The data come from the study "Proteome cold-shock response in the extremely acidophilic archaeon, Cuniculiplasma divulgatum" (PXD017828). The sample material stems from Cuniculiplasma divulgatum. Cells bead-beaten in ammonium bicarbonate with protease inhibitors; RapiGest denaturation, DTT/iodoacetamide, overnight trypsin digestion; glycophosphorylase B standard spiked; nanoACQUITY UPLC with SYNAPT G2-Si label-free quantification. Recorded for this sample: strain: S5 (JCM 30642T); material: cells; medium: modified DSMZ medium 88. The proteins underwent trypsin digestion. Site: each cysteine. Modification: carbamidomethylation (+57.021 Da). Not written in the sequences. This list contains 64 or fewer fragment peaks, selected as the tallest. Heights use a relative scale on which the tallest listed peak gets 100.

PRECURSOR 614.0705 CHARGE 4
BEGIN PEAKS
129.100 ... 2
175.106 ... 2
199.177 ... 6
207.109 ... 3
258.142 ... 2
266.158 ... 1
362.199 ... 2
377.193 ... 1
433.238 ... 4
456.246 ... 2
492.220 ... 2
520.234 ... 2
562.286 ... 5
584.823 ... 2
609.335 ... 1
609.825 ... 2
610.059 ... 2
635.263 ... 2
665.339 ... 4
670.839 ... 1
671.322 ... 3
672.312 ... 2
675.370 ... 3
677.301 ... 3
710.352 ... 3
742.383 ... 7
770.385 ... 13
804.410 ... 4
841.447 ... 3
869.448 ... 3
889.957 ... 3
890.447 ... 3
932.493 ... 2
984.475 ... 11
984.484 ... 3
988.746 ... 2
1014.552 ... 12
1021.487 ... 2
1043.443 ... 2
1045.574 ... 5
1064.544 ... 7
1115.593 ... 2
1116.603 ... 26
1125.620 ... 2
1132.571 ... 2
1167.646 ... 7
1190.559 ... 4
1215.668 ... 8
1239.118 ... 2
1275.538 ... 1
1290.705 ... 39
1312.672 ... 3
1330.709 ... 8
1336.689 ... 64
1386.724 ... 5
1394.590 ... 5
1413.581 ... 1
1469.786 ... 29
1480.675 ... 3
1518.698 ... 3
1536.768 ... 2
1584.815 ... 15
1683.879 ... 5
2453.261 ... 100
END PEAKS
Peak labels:
p: 2453.261
y13: 1469.786
y14: 1584.815
b6: 770.385
y9: 1014.552
b8: 984.475
a6: 742.383
y15: 1683.879
y5: 562.286
y4: 433.238
y7: 804.410
b7: 869.448
y6: 675.370
b5: 671.322
b15²⁺: 889.957
y10: 1115.593
y2-NH3: 258.142
int(PEKT): 456.246
b13: 1536.768
y3: 362.199
b3-H2O: 377.193
b2: 266.158
Ranked matches:
1. HKEFEVVDPEKTPLELEASQK: almost certain, 99%
Share of listed intensity explained: 48%; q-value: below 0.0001; Source protein: Succinate--CoA ligase [ADP-forming] subunit beta (sucC, A0A1N5VES4); Location: 211-231; Protein's organism: Cuniculiplasma divulgatum; Precursor neutral mass: 2452.253 Da; Stretches of unproven order: H1-K2, E3-E5, P9-K11, S19-K21